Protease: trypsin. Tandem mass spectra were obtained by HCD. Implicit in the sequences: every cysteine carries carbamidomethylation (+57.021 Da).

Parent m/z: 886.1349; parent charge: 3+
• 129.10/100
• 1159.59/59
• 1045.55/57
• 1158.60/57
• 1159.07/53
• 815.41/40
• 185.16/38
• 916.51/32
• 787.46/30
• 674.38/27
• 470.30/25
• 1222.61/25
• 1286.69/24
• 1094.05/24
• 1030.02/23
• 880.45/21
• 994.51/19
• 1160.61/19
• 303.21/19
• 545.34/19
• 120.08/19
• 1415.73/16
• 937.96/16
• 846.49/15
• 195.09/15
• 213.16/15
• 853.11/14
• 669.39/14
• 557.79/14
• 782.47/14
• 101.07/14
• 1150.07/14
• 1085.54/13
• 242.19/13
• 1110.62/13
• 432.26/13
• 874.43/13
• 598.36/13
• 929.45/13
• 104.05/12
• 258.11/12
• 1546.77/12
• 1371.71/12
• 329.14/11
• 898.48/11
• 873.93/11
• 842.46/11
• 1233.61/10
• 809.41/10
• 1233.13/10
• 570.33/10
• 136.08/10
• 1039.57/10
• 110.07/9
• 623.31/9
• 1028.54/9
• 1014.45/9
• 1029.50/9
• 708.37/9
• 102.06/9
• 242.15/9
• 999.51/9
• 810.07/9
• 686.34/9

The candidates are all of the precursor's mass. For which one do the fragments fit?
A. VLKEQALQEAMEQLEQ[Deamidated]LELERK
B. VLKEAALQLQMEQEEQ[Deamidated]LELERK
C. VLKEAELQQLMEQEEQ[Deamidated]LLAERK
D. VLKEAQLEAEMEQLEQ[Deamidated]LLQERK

A
Matching the b and y ions to the spectrum gives 25 for A, 11 for B, 8 for C and 12 for D.

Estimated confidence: almost certain, 99%
Peak assignments: y2+ 303.21, y3+ 432.26, y4+ 545.34, y5+ 674.38, y6+ 787.46, y7+ 916.51, y8+ 1045.55, y10+ 1286.69, y11+ 1415.73, y11++ 708.37, y12+ 1546.77, y13++ 809.41, y14++ 873.93, y15++ 937.96, y16++ 994.51, y17++ 1030.02, y18++ 1094.05, y20++ 1222.61, y20+++ 815.41, y21+++ 853.11, b2+ 213.16, b4+ 470.30, b5+ 598.36, b6+ 669.39, b7+ 782.47, b9+ 1039.57, b10+ 1110.62, y1-H2O+ 129.10, y15-NH3++ 929.45, y18-NH3++ 1085.54, y19-NH3++ 1150.07, a2+ 185.16, precursor-NH3+++ 880.45, internal LQ 242.15, internal LK 242.19, internal EQ 258.11, internal EQA 329.14, immonium Q 101.07, immonium E 102.06, immonium M 104.05, y14++ M+1 874.43